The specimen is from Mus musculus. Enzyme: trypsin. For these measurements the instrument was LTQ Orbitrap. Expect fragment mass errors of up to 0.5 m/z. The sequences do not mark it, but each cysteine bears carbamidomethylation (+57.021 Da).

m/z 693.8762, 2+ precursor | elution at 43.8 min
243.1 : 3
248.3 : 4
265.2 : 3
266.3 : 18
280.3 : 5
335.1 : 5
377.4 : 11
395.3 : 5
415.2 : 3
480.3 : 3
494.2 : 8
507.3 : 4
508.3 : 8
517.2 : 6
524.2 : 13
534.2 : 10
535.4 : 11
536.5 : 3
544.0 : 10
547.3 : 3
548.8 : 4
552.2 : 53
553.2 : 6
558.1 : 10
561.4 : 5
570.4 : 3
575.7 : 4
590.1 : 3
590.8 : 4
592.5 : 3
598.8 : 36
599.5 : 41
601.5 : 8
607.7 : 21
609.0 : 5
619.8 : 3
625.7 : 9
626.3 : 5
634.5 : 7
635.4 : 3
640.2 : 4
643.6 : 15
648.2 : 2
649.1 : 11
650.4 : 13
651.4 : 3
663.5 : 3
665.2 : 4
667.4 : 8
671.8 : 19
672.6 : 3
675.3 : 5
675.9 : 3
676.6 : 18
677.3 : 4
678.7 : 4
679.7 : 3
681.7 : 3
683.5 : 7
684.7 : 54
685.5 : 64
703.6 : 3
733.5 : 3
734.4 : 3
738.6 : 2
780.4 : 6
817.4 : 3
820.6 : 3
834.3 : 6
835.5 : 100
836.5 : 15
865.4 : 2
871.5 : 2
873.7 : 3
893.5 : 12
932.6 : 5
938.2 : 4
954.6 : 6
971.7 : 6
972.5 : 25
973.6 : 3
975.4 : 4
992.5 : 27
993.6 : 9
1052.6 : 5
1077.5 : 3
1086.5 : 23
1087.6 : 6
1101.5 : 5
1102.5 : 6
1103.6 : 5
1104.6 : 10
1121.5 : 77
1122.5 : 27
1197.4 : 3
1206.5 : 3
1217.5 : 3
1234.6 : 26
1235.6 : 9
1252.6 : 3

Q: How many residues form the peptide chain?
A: The peptide has 12 residues.

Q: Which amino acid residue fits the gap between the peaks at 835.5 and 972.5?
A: Spacing 137.0 -> histidine (H), residue mass 137.1.

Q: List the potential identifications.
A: TAQNHPMLVELK[+6.0201] 0.99

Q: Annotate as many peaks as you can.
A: [(266.3, "y2"), (395.3, "y3"), (415.2, "b4"), (494.2, "y4"), (524.2, "a5"), (534.2, "b5-H2O"), (544.0, "y9^2"), (552.2, "b5"), (553.2, "b5 isotope"), (598.8, "y10-H2O^2"), (643.6, "y11^2"), (684.7, "precursor-H2O^2"), (780.4, "b7"), (817.4, "y7-H2O"), (835.5, "y7"), (836.5, "y7 isotope"), (865.4, "a8"), (893.5, "b8"), (954.6, "y8-H2O"), (972.5, "y8"), (973.6, "y8 isotope"), (975.4, "b9-NH3"), (992.5, "b9"), (993.6, "b9 isotope"), (1086.5, "y9"), (1087.6, "y9 isotope"), (1121.5, "b10"), (1122.5, "b10 isotope"), (1217.5, "b11-NH3"), (1234.6, "b11"), (1235.6, "b11 isotope")]

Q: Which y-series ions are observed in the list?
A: y2, y3, y4, y7, y8, y9 and y11.